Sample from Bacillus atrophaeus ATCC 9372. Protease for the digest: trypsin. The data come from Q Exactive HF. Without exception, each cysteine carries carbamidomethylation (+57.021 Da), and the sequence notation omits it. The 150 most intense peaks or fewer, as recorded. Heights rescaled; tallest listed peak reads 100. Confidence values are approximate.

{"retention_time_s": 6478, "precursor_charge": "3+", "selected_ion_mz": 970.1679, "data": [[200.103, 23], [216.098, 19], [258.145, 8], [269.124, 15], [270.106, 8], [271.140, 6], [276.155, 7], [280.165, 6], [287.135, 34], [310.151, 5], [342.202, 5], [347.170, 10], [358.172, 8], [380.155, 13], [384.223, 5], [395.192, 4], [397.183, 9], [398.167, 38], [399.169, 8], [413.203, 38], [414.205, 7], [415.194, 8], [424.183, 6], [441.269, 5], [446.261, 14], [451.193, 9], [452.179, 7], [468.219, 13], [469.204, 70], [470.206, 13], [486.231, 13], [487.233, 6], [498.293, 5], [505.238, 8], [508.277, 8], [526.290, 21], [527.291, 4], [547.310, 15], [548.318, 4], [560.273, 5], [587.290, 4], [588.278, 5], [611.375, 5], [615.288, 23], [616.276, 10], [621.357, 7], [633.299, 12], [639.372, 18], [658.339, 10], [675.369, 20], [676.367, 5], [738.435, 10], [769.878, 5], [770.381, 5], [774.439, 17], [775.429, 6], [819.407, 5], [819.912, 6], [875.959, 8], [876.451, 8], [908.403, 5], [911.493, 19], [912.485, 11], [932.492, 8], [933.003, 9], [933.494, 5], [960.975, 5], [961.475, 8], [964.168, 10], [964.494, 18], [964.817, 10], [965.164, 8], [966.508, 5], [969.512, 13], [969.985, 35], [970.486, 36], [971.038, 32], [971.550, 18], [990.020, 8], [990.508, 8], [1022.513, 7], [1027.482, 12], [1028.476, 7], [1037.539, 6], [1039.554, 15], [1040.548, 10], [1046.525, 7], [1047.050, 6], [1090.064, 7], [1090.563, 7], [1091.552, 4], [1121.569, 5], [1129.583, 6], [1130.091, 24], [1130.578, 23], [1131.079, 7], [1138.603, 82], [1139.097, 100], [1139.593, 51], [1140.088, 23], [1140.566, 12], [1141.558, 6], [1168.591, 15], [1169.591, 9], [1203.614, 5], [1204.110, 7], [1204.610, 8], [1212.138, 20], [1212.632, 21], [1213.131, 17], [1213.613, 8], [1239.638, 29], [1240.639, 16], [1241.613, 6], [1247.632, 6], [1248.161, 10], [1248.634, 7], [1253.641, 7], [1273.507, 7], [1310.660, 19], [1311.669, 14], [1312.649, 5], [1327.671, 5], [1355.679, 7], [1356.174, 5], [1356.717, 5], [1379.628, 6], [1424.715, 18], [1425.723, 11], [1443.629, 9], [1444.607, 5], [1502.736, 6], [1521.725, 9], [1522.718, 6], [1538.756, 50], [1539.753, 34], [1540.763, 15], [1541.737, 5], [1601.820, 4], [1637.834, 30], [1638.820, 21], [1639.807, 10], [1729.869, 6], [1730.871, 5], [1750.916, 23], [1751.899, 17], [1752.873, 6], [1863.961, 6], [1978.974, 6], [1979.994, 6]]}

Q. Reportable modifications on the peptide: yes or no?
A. None.

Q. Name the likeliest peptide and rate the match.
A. QASQAFPSIDILVNNAAEQHVQTGIEK (prob. 99%)

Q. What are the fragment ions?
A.
200.103 b_2+
216.098 internal-SQ
258.145 y_2-H2O+
269.124 b_3-H2O+
270.106 b_3-NH3+
276.155 y_2+
287.135 b_3+
342.202 internal-IDI
347.170 internal-QAF
358.172 internal-ASQA
397.183 b_4-H2O+
398.167 b_4-NH3+
399.169 b_4-NH3+ 13C
413.203 internal-PSID
414.205 internal-PSID 13C
415.194 b_4+
441.269 internal-DILV
446.261 y_4+
468.219 b_5-H2O+
469.204 b_5-NH3+
470.206 b_5-NH3+ 13C
486.231 b_5+
487.233 b_5+ 13C
526.290 internal-PSIDI
527.291 internal-PSIDI 13C
547.310 y_5+
548.318 y_5+ 13C
615.288 b_6-H2O+
616.276 b_6-NH3+
633.299 b_6+
639.372 internal-PSIDIL
658.339 y_6-NH3+
675.369 y_6+
676.367 y_6+ 13C
769.878 y_14++
770.381 y_14++ 13C
774.439 y_7+
819.407 y_15++
819.912 y_15++ 13C
875.959 y_16++
911.493 y_8+
932.492 y_17++
964.168 parent-H2O+++
964.494 parent-H2O+++ 13C
990.020 y_18++
1022.513 y_9-NH3+
1027.482 b_10-H2O+
1037.539 y_19-H2O++
1039.554 y_9+
1090.064 y_20++
1090.563 y_20++ 13C
1129.583 y_21-H2O++
1130.091 y_21-NH3++
1138.603 y_21++
1139.097 y_21++ 13C
1139.593 y_21++ 13C2
1140.088 y_21++ 13C3
1140.566 b_11-H2O+
1168.591 y_10+
1169.591 y_10+ 13C
1203.614 y_22-NH3++
1204.110 y_22-NH3++ 13C
1204.610 y_22-NH3++ 13C2
1212.138 y_22++
1212.632 y_22++ 13C
1213.131 y_22++ 13C2
1239.638 y_11+
1240.639 y_11+ 13C
1247.632 y_23++
1253.641 b_12-H2O+
1310.660 y_12+
1311.669 y_12+ 13C
1424.715 y_13+
1425.723 y_13+ 13C
1521.725 y_14-NH3+
1522.718 y_14-NH3+ 13C
1538.756 y_14+
1539.753 y_14+ 13C
1540.763 y_14+ 13C2
1637.834 y_15+
1750.916 y_16+
1863.961 y_17+

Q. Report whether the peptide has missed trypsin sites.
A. Missed sites: 0.

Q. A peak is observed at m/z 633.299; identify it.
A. m/z 633.299 is b_6+: the first 6 residues (QASQAF), charge 1+.

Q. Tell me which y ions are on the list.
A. y2, y4, y5, y6, y7, y8, y9, y10, y11, y12, y13, y14, y15, y16, y17, y18, y20, y21, y22 and y23.

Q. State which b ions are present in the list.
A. b2, b3, b4, b5 and b6.